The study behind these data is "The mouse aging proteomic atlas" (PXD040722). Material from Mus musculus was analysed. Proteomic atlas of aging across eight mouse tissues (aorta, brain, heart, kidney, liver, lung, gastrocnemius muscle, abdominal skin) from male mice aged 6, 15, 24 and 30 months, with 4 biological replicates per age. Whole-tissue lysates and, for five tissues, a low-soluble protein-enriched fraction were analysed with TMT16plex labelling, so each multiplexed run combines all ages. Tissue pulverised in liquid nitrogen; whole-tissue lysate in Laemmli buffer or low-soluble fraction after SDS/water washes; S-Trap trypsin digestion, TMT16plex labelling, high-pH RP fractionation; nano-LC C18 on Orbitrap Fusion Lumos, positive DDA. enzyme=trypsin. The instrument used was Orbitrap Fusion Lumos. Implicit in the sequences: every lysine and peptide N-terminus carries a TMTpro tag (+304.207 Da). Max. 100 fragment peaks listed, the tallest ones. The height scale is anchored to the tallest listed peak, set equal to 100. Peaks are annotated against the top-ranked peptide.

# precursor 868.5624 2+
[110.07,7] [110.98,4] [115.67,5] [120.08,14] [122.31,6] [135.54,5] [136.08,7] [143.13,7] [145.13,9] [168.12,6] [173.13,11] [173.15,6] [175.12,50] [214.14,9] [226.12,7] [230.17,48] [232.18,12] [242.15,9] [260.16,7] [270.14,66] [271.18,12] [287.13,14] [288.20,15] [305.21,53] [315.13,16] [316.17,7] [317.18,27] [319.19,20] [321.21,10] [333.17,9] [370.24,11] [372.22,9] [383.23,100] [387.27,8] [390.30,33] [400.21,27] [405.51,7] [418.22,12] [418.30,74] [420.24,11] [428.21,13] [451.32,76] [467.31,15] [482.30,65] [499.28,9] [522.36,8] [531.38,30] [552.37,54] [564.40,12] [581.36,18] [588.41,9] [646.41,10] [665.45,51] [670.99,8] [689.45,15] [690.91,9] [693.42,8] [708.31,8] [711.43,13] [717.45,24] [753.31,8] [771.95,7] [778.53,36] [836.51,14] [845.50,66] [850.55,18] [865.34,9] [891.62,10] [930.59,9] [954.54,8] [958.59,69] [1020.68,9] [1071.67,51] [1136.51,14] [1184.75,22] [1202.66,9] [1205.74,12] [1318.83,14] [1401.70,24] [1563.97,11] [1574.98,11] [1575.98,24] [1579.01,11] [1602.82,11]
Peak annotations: 451.32 y1, 552.37 y2, 665.45 y3, 778.53 y4, 891.62 y5, 1205.74 y8, 1318.83 y9, 418.30 b1, 531.38 b2, 588.41 b3, 717.45 b4, 845.50 b5, 958.59 b6, 1071.67 b7, 1184.75 b8, 390.30 a1, 689.45 a4, 930.59 a6, 315.13 int GEQ, 428.21 int LGEQ, 305.21 intact tag
Interpretation: LLGEQIILTK - 0.99
Modified residues: only the fixed ones
Chemical formula: C68[13C]14H144N14[15N]4O21
Theoretical neutral mass: 1735.1105 Da
Intensity explained: 43%
Bonds covered: 9 of 9
Order not fixed by the main ion series: none